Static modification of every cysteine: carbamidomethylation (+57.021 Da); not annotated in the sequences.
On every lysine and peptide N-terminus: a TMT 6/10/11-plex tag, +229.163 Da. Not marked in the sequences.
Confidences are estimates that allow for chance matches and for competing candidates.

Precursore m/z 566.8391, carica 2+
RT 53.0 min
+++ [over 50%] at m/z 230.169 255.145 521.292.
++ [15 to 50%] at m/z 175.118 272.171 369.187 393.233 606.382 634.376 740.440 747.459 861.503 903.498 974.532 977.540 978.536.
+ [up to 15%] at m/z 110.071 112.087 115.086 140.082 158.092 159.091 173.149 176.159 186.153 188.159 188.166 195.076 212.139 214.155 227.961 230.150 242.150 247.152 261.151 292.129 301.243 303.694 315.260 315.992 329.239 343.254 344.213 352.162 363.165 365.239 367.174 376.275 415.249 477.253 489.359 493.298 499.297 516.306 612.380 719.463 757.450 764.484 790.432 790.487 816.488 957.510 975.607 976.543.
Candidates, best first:
* YQILNPR | confident
Mods: only the fixed ones
Monoisotopic mass: 1131.6603 Da
Mass error: +2.9 ppm
Explained intensity: 59%
Bond coverage: 6 of 6
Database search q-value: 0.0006
Order not fixed by the main ion series: none
Fragment matches: 112.087 Imm-R-17, 158.092 y1-17, 175.118 y1, 214.155 internal-QI-28, 230.169 cleaved tag, 242.150 internal-QI, 255.145 y2-17, 272.171 y2, 365.239 a1, 369.187 y3-17, 393.233 b1, 493.298 a2, 499.297 y4, 521.292 b2, 606.382 a3, 612.380 y5, 634.376 b3, 719.463 a4, 740.440 y6, 747.459 b4, 861.503 b5

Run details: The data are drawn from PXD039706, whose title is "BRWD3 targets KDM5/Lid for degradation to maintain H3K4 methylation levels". Sample from Drosophila melanogaster. Conditions of this sample: material: embryos; time: 18-24 h after egg laying; extract: anti-HA immunoprecipitation; mixed conditions: BRWD3-HA IP and Oregon-R control IP, 3 replicates each. Proteolytic enzyme: trypsin. MS instrument: Orbitrap Fusion | fragmentation: HCD.